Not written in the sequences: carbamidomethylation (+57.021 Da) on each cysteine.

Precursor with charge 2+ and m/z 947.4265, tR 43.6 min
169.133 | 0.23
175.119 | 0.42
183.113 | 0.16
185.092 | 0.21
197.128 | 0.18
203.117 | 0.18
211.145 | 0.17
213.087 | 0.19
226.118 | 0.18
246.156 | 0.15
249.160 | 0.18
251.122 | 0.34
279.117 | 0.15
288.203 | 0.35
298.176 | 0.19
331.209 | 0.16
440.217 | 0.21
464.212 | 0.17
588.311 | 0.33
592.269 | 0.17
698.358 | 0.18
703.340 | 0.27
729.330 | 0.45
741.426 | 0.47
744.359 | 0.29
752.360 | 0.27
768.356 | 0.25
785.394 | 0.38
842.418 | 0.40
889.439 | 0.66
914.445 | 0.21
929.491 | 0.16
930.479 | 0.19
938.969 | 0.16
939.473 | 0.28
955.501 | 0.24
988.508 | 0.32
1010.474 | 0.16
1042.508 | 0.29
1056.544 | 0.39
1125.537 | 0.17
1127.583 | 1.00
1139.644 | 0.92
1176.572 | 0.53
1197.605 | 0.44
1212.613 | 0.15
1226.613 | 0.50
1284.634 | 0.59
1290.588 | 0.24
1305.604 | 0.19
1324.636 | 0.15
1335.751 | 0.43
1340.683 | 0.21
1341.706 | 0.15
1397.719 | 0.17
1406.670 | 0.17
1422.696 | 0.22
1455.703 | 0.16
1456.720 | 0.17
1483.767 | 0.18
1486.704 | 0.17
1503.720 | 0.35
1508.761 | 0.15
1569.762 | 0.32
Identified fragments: y1 at 175.119, a2 at 251.122, b2 at 279.117, y6 at 698.358, y7-17 at 768.356, y7 at 785.394, y8 at 914.445, y9 at 1042.508, y10-64 at 1125.537, y11 at 1290.588, y13-64 at 1422.696, y13 at 1486.704
Match: FMEPVTM[+15.9949]QESGTFAFR [strong]
Calculated monoisotopic mass: 1892.8437 Da | Precursor error: -2.8 ppm | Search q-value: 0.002 | Protein: Plexin-B2 (PLXNB2, O15031) | Residues the ladder does not order: F1-M2, P4-V5, T6-M7, G11-F15

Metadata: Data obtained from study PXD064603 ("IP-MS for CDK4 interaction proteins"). The sample analysed here came from Homo sapiens. Recorded for this sample: strain: HEK-293T; material: cells; genotype: Flag empty vector; treatment: anti-Flag immunoprecipitation; time: 48 h after transfection; extract: Flag M2-agarose pull-down, SDS-PAGE. The digesting enzyme was trypsin. Note that the data were acquired on Orbitrap Fusion Lumos with HCD fragmentation.